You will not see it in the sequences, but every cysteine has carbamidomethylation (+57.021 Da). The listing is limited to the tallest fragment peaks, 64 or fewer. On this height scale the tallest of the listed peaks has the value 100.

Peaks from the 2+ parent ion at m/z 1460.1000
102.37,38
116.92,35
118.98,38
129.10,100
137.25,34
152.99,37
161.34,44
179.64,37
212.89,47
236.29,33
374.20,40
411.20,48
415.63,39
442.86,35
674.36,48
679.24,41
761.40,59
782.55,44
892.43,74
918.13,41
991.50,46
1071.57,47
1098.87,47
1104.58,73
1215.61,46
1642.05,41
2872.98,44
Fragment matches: nothing assigned
Call: no reliable match

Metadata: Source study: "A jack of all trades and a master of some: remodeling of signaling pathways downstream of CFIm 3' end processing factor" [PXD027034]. Sampled organism(s): Homo sapiens. Sample details: material: cultured cells (cell line). Recorded on Q Exactive HF.